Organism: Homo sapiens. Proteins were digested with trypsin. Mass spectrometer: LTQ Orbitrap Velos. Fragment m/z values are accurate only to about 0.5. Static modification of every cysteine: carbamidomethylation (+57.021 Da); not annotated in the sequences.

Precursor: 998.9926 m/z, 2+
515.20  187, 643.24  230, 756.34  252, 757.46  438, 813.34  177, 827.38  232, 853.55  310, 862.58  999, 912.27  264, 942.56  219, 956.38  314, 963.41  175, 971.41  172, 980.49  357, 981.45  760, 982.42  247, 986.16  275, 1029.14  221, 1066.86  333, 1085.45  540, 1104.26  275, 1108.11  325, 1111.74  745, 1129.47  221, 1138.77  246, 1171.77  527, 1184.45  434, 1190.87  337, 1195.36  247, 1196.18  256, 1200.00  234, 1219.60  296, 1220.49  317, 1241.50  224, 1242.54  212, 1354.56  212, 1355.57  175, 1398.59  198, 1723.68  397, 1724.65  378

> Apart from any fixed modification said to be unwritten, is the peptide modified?
Yes, specifically a heavy SILAC label on K17.

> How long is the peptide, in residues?
17 residues in total.

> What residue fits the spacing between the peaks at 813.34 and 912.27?
It works out to 98.93, which fits valine (V) (residue mass 99.07).

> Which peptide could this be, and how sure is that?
{"ICPVETLVEEAIQCAEK[+8.0142]": 0.99}

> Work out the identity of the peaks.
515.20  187 y4+, 643.24  230 y5+, 756.34  252 y6+, 757.46  438 ?, 813.34  177 b7+, 827.38  232 y7+, 853.55  310 ?, 862.58  999 y15++, 912.27  264 b8+, 942.56  219 y16++, 956.38  314 y8+, 963.41  175 ?, 971.41  172 ?, 980.49  357 ?, 981.45  760 ?, 982.42  247 ?, 986.16  275 ?, 1029.14  221 ?, 1066.86  333 ?, 1085.45  540 y9+, 1104.26  275 ?, 1108.11  325 ?, 1111.74  745 ?, 1129.47  221 ?, 1138.77  246 ?, 1171.77  527 ?, 1184.45  434 y10+, 1190.87  337 ?, 1195.36  247 ?, 1196.18  256 ?, 1200.00  234 ?, 1219.60  296 ?, 1220.49  317 ?, 1241.50  224 b11+, 1242.54  212 b11+ isotope, 1354.56  212 b12+, 1355.57  175 b12+ isotope, 1398.59  198 y12+, 1723.68  397 y15+, 1724.65  378 y15+ isotope

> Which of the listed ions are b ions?
b7, b8, b11 and b12.

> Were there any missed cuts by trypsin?
None.